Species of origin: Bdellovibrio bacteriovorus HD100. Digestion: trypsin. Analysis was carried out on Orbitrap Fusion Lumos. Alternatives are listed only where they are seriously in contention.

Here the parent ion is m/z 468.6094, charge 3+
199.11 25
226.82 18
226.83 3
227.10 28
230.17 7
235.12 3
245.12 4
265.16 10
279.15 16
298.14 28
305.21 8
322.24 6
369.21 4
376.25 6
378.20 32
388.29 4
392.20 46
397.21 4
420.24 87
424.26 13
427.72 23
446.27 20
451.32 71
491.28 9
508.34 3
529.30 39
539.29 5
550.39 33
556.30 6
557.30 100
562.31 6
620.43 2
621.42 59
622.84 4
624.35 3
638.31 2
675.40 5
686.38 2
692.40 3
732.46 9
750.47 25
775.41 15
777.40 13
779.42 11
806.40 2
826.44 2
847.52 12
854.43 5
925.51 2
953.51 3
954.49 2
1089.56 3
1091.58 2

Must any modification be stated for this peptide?
Yes (a TMTpro tag on the N-terminus and a TMTpro tag on K7).

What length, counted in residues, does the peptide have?
It contains 7 residues.

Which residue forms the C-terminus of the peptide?
K (lysine).

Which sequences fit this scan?
  (+304.21)-DHPEAVK(+304.21) [almost certain]

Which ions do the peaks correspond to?
- PE-CO internal, 199.11
- PE internal, 227.10
- HP internal, 235.12
- b2++, 279.15
- PEA internal, 298.14
- cleaved tag, 305.21
- b4++, 392.20
- PEAV internal, 397.21
- b1, 420.24
- y5++, 424.26
- b5++, 427.72
- y1, 451.32
- a2, 529.30
- b2-H2O, 539.29
- y2, 550.39
- b2, 557.30
- y3, 621.42
- y4-H2O, 732.46
- y4, 750.47
- a5, 826.44
- y5, 847.52
- b5, 854.43
- a6, 925.51
- b6, 953.51

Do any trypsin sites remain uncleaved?
No missed sites.

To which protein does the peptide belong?
Uncharacterized protein (Bd1668, Q6MMG3), residues 280 to 286.

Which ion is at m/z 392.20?
m/z 392.20 is assigned as b4++, that is, the first 4 residues (DHPE), charge 2+.